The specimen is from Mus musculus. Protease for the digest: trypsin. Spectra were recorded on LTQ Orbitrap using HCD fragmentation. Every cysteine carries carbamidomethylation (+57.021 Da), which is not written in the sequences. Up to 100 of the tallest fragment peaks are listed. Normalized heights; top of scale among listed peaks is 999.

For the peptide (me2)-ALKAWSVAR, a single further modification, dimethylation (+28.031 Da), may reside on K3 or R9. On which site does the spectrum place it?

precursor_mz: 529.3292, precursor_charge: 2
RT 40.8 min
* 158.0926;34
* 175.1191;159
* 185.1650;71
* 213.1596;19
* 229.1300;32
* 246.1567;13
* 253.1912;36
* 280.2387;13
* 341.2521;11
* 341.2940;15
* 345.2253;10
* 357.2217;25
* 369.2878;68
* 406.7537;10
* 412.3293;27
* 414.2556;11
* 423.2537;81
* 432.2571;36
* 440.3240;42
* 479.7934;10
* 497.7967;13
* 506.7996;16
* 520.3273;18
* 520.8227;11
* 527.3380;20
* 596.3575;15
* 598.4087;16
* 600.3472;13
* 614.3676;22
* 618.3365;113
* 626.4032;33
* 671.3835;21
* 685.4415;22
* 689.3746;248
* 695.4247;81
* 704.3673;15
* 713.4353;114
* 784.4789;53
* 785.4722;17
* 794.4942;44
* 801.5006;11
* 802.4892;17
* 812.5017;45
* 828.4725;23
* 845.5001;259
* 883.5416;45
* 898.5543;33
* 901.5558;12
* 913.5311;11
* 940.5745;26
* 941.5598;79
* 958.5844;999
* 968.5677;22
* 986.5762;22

Position of the modification: K3. Written out: (me2)-ALK(me2)AWSVAR. The modification must be on K3, not on R9, to fit y1+ at 175.1191, y6+ at 689.3746 and b6+ at 713.4353.

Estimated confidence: fairly high, 90%
Assigned peaks:
158.0926: y1-NH3+
175.1191: y1+
185.1650: a2+
213.1596: b2+
229.1300: y2-NH3+
246.1567: y2+
341.2521: internal LK(me2)A
341.2940: a3+
345.2253: y3+
357.2217: b6++
369.2878: b3+
406.7537: b7++
412.3293: a4+
423.2537: y7++
432.2571: y4+
440.3240: b4+
479.7934: y8++
520.3273: precursor-H2O++
527.3380: internal LK(me2)AW
598.4087: a5+
618.3365: y5+
626.4032: b5+
685.4415: a6+
689.3746: y6+
695.4247: b6-H2O+
713.4353: b6+
794.4942: b7-H2O+
812.5017: b7+
828.4725: y7-NH3+
845.5001: y7+
883.5416: b8+
940.5745: y8-H2O+
941.5598: y8-NH3+
958.5844: y8+